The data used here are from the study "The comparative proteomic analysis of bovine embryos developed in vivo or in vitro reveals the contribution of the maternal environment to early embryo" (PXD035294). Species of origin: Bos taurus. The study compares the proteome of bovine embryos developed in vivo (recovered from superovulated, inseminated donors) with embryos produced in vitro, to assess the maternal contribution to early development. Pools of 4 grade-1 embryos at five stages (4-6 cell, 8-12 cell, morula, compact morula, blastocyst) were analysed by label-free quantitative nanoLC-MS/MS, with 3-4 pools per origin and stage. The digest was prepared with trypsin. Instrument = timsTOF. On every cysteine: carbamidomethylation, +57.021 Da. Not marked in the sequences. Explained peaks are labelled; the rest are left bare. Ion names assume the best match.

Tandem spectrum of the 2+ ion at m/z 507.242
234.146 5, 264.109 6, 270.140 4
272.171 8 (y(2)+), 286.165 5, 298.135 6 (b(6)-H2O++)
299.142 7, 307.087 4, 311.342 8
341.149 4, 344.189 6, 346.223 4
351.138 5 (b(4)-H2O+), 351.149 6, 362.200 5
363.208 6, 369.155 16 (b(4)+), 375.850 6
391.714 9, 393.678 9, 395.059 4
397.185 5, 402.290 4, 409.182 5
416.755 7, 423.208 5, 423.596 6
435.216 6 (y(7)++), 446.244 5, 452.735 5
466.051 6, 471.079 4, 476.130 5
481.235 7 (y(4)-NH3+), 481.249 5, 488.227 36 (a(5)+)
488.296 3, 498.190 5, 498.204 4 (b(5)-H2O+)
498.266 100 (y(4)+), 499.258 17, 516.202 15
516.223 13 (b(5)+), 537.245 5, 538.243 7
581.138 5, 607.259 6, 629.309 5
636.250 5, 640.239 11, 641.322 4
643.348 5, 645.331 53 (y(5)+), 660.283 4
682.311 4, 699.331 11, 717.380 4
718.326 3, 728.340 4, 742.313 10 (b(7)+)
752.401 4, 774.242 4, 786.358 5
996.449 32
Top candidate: SGSHFPEPR
Posterior probability: 0.99
Mods: none
Molecular formula: C44H64N14O14
Monoisotopic mass: 1012.4726 Da
Intensity explained: 44%
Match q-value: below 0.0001
Source protein: Wee1-like protein kinase (WEE2, A0AAA9TMY2)
Position in protein: 310-318
Precursor neutral mass: 1012.469 Da
Residues the ladder does not order: S1-G2, S3-H4, P6-E7, P8-R9